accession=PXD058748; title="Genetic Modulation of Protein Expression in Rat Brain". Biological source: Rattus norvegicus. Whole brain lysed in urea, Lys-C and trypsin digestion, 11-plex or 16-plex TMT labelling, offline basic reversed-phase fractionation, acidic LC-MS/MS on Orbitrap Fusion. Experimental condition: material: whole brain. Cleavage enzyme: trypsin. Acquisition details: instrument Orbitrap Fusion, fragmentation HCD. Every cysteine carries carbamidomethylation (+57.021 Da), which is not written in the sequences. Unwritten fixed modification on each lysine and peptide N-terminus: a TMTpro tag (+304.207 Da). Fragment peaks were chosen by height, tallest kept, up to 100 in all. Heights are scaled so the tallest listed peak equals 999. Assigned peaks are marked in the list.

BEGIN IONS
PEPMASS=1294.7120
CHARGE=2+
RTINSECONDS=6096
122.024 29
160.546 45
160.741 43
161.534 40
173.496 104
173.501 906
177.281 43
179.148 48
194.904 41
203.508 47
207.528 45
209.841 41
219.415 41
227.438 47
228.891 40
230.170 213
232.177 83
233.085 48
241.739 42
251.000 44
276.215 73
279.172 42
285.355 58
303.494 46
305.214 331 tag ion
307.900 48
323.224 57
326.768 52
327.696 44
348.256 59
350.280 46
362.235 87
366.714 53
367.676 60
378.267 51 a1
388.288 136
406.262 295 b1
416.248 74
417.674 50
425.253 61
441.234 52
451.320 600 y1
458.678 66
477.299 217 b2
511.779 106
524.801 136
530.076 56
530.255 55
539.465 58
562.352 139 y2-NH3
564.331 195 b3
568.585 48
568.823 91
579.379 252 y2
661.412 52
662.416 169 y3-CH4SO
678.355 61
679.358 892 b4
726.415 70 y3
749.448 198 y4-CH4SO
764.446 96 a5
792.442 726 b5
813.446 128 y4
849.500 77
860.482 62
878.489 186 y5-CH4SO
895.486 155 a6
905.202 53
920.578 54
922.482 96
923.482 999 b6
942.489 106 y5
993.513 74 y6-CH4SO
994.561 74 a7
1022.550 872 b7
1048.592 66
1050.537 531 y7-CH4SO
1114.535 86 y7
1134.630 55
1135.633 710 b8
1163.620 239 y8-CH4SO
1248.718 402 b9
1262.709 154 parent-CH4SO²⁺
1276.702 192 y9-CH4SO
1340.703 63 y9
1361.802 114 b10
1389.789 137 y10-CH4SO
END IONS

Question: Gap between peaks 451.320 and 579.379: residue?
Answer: They sit 128.059 apart, and that matches glutamine (Q) (residue mass 128.059).

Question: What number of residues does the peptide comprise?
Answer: 18 residues in total.

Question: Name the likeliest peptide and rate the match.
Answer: TASDLMVLLLLGDESM(ox)QK (very strong)

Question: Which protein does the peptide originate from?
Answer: Rap1 GTPase-GDP dissociation stimulator 1 (Rap1gds1, A0A0G2K1D2), residues 291 to 308.

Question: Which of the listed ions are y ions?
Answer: y1, y2, y3, y4, y5, y7 and y9.

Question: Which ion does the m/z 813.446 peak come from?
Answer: m/z 813.446 corresponds to y4, i.e. the last 4 residues (SMQK), charge 1+.

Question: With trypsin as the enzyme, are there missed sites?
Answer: There are none.